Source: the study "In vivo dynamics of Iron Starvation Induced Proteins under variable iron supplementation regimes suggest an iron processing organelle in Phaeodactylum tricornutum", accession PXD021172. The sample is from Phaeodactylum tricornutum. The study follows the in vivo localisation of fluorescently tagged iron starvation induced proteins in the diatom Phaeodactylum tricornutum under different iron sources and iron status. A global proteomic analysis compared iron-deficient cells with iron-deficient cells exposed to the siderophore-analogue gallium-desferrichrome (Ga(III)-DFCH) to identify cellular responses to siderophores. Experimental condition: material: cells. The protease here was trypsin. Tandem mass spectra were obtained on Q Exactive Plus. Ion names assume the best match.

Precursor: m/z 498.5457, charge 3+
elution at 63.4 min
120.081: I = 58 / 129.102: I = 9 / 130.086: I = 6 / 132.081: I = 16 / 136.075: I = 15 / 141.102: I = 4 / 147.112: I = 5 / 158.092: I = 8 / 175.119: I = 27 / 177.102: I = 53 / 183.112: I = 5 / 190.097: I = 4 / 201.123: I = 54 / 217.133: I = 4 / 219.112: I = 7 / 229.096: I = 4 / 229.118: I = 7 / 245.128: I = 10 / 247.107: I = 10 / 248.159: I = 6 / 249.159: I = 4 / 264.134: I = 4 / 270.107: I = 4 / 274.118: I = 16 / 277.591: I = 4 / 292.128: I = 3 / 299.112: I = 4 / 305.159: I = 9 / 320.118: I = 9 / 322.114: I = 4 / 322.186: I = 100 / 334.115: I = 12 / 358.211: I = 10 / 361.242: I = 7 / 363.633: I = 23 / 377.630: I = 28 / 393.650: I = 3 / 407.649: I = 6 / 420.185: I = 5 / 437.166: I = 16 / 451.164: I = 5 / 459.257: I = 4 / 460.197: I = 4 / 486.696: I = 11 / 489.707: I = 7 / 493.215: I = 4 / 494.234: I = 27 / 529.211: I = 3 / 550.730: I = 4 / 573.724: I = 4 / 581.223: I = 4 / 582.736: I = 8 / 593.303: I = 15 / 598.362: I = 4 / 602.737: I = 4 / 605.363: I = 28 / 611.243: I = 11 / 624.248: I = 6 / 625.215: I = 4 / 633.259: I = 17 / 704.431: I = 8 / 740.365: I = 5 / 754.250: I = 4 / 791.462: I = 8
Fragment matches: Imm-F = 120.08, y1-NH3 = 158.09, y1 = 175.12, a2 = 201.12, y3^2+ = 219.11, b2 = 229.12, y2-NH3 = 305.16, y2 = 322.19, y3-NH3 = 420.19, y4 = 494.23, y10-H2O^2+ = 573.72, y10^2+ = 582.74, y5 = 593.30, y11-H2O^2+ = 624.25, b6 = 625.22, y11^2+ = 633.26, y6 = 740.37, b7 = 754.25
Sequences that fit:
1. DLTGEAEFVGDFR and a calcium ion in place of two protons (+37.947 Da), position not fixed by the fragments - 90%
Observed mass: 1492.615 Da